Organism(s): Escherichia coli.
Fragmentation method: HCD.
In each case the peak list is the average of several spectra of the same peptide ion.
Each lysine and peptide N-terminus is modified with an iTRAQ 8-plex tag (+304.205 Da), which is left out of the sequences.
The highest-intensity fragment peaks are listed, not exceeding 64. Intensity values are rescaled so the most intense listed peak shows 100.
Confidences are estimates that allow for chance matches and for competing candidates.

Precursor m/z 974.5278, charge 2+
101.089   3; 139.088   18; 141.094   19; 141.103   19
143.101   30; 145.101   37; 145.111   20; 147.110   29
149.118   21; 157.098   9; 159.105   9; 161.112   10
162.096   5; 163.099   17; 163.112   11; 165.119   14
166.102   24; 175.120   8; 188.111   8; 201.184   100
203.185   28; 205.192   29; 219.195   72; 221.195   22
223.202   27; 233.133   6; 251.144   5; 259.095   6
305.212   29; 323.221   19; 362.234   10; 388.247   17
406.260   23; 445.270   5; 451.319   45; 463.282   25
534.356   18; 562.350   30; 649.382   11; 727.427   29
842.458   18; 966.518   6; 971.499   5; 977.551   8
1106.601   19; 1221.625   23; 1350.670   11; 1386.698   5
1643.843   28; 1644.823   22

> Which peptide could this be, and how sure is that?
TGVSNTLEN[Deamidated]EFK, probability 99%

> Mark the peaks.
y1 451.32, b3 562.35, tag ion 305.21, y3 727.43, b2 463.28, b9 1221.63, b1 406.26, b8 1106.60, y4 842.46, a3 534.36, b10 1350.67, b4 649.38, b7 977.55, b2-H2O 445.27, y9 1386.70, y5 971.50

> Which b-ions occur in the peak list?
b1, b2, b3, b4, b7, b8, b9 and b10.

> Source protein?
Chaperone protein Skp (skp, P0AEU7), residues 40 to 51.

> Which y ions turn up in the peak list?
y1, y3, y4, y5 and y9.

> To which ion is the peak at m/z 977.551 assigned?
The ion at m/z 977.551 is b7, corresponding to the first 7 residues (TGVSNTL), charge 1+.